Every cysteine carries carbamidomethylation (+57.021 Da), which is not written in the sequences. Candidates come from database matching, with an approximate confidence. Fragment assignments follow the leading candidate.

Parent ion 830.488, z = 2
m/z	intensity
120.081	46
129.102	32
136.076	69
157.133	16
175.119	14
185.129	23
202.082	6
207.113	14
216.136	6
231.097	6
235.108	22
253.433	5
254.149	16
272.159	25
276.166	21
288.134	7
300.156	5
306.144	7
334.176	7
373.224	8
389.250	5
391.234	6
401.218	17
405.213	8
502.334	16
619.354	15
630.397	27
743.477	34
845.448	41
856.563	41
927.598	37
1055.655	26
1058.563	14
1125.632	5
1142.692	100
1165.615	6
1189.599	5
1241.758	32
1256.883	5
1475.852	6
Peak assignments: 175.119 is y1; 276.166 is y2; 389.250 is y3; 502.334 is y4; 630.397 is y5; 743.477 is y6; 856.563 is y7; 927.598 is y8; 1055.655 is y9; 1142.692 is y10; 1241.758 is y11; 1475.852 is y13; 185.129 is b2; 272.159 is b3; 254.149 is b3-H2O; 401.218 is b4-H2O; 157.133 is a2; 207.113 is SF-CO internal; 235.108 is SF internal; 288.134 is ASF-H2O internal; 306.144 is ASF internal; 334.176 is SFV internal; 405.213 is ASFV internal; 120.081 is imm. F
Candidate: LASFVSQALIQLLTR - 90%
Mods: none | From protein: Importin N-terminal domain-containing protein (NEMVEDRAFT_v1g30364, A7RIM5) | Protein positions: 92-106 | Species: Nematostella vectensis | Observed mass: 1658.961 Da | Order not fixed by the main ion series: L1-A2

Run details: The sample analysed here came from Nematostella vectensis. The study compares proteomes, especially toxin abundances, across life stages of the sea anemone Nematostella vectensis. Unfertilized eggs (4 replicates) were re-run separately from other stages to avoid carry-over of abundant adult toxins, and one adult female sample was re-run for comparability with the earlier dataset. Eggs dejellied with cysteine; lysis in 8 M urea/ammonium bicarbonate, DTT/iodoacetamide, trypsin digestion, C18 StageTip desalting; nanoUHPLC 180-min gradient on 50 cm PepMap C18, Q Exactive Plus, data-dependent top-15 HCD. Protease for the digest: trypsin. Tandem mass spectra were obtained by HCD.